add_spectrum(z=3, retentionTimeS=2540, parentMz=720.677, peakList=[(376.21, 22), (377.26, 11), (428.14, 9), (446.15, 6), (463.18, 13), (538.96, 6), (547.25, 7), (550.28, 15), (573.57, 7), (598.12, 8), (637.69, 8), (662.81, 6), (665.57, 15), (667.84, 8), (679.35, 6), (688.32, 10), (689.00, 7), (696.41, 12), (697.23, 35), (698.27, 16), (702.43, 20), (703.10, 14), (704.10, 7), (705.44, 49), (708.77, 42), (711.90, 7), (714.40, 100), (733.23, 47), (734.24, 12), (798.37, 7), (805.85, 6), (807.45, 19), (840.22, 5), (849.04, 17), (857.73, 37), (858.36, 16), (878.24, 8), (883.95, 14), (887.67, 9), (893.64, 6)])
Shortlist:
1. SSATVTGEPPSYSSGSDSSK[TMT6plex] (90%)
Molecular formula: C86[13C]4H143N22[15N]O38
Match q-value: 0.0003
Species: Homo sapiens
Measured neutral mass: 2159.009 Da
Residues the ladder does not order: S1-V5, G7-E8, P10-D17
Identified fragments: 376.21 -> y1, 428.14 -> b5-H2O, 446.15 -> b5, 463.18 -> y2, 547.25 -> b6, 550.28 -> y3, 665.57 -> y11²⁺, 714.40 -> y12²⁺, 733.23 -> b8, 734.24 -> b8 M+1, 798.37 -> y14-H2O²⁺, 805.85 -> b17²⁺, 807.45 -> y14²⁺, 849.04 -> y15-H2O²⁺ or b18²⁺, 857.73 -> y15²⁺, 883.95 -> b19-H2O²⁺

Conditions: The origin of the sample is Homo sapiens. Sample details: strain: SH-SY5Y; material: cell lysate; extract: streptavidin enrichment of probe-labelled proteins. The proteins underwent trypsin digestion. Setup: Orbitrap Fusion Lumos, CID. Fragments were measured at unit resolution, so match them within 0.5 m/z.